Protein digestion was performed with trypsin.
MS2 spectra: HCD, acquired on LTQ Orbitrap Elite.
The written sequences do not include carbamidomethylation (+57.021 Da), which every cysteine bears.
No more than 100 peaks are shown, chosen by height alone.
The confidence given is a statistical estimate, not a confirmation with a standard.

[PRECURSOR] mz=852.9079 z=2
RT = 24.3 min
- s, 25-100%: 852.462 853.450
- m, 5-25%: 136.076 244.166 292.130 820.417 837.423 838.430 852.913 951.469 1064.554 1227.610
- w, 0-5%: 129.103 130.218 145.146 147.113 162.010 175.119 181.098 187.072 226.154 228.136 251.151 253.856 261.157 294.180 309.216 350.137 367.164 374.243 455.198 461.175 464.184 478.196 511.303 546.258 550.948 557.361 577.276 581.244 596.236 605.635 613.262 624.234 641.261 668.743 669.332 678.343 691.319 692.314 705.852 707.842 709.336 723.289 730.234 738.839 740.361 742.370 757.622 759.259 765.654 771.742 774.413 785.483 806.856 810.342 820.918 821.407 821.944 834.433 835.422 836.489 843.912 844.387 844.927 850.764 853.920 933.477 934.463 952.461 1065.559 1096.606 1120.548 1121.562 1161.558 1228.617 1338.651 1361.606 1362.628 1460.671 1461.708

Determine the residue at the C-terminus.
Lysine, K.

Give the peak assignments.
y1: 147.11
y2: 261.16
y3: 374.24
y4: 511.30
y7: 837.42
y8: 951.47
y9: 1064.55
y10: 1227.61
y11++: 678.34
b2: 187.07
b3: 350.14
b4: 478.20
b5: 641.26
y1-H2O: 129.10
y11-NH3: 1338.65
y11-H2O++: 669.33
b4-NH3: 461.18
b5-NH3: 624.23
a5: 613.26
prec-H2O++: 843.91
prec-NH3++: 844.39
prec++: 852.91
internal-LN: 228.14
internal-HL: 251.15
internal-YQ: 292.13
internal-YQY: 455.20
internal-PNDHL: 577.28
internal-PNDHLN: 691.32
imm(Y): 136.08
y7 isotope: 838.43
y9 isotope: 1065.56
y10 isotope: 1228.62

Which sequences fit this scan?
GEYQYLNPNDHLNK
Confidence: 90%
Other candidates: n/a

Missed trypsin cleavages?
No.

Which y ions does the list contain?
y1, y2, y3, y4, y7, y8, y9, y10 and y11.